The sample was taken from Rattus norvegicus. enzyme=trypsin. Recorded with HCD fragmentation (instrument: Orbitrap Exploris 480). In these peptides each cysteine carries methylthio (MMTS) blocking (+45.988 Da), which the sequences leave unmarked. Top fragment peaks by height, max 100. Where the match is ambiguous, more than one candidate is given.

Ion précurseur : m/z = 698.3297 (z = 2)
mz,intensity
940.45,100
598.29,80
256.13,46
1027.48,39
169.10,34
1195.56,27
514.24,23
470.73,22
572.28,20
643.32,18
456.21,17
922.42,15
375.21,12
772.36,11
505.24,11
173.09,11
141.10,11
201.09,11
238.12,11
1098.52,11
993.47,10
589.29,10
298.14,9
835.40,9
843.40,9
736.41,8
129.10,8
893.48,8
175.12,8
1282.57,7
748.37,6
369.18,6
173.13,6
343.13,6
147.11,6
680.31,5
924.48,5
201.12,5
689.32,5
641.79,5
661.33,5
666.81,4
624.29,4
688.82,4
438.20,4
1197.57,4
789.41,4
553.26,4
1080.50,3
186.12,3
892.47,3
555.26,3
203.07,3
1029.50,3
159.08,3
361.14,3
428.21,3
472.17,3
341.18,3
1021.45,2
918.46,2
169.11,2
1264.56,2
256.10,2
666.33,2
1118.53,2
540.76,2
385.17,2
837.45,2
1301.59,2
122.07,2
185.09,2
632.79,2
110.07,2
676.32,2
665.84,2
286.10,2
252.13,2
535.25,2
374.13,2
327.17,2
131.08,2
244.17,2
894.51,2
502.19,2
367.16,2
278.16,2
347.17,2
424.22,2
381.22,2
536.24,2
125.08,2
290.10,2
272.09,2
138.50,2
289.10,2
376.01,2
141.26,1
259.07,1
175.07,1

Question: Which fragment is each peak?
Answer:
y(1) +R 175.12
y(3) +GD 347.17
y(5) +PQ 572.28
y(6) +A 643.32
y(7) +E 772.36
y(8) +A 843.40
y(9) +P 940.45
y(9) 2+ 470.73
y(10) +S 1027.48
y(10) 2+ 514.24
y(11) +A 1098.52
y(12) +P 1195.56
y(12) 2+ 598.29
b(2) +AE 201.09
b(3) +P 298.14
b(4) +A 369.18
b(5) +S 456.21
b(6) +P 553.26
b(7) +A 624.29
y(10)-H2O 2+ 505.24
y(11)-H2O 1080.50
y(11)-H2O 2+ 540.76
y(12)-H2O 2+ 589.29
b(5)-H2O 438.20
b(6)-H2O 535.25
a(2) 173.09
a(4) 341.18
a(5) 428.21
precursor-H2O 2+ 689.32
internal AS-CO 131.08
internal PA-CO 141.10
internal AS 159.08
internal PA 169.10
internal SP 185.09
internal PAS-H2O 238.12
internal PAS 256.13
internal ASPA 327.17
internal EPAS 385.17
internal PASPA 424.22

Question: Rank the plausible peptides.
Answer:
  AEPASPAEAPQGDR, secure, 99%